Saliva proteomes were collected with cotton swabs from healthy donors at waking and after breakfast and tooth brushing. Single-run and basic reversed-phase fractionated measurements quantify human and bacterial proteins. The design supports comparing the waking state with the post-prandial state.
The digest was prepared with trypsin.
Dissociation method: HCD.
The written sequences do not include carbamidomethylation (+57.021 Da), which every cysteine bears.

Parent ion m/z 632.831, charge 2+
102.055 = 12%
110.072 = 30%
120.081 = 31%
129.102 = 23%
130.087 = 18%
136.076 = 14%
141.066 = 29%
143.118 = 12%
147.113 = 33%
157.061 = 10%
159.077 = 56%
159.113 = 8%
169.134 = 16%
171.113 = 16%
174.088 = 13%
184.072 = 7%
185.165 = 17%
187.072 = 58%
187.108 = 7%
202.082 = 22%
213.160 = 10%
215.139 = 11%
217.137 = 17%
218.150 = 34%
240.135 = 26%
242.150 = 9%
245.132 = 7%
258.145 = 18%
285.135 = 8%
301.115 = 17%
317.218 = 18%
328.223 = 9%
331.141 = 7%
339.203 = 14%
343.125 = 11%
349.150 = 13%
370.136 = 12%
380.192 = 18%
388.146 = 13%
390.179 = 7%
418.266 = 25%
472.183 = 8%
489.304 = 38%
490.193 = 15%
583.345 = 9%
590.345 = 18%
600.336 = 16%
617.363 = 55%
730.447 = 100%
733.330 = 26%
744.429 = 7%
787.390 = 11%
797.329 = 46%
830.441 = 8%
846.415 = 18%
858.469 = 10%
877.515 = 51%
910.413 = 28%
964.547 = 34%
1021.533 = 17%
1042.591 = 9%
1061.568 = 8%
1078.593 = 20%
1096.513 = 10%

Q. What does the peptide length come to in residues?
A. Number of residues: 12.

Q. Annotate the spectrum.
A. 102.06 imm. E, 120.08 imm. F, 129.10 y1-H2O, 130.09 y1-NH3, 143.12 int(VA-CO), 147.11 y1, 159.08 a2, 171.11 int(VA), 174.09 int(NS-CO), 184.07 int(NS-H2O), 187.07 b2, 202.08 int(NS), 218.15 y2, 242.15 int(LQ), 301.12 b3, 317.22 y3, 331.14 int(NSF-H2O), 349.15 int(NSF), 370.14 b4-H2O, 388.15 b4, 418.27 y4, 489.30 y5, 600.34 y6-NH3, 617.36 y6, 730.45 y7, 877.52 y8, 964.55 y9, 1061.57 y10-NH3, 1078.59 y10

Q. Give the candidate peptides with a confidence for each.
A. GENSFLQATVAK (confident, 99%)

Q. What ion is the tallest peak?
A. mz=730.447; ion=y7; description=the last 7 residues (LQATVAK), charge 1+

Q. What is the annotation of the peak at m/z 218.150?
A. m/z 218.150 is assigned as y2, that is, the last 2 residues (AK), charge 1+.

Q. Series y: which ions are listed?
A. y1, y2, y3, y4, y5, y6, y7, y8, y9 and y10.

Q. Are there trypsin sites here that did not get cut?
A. No site was missed.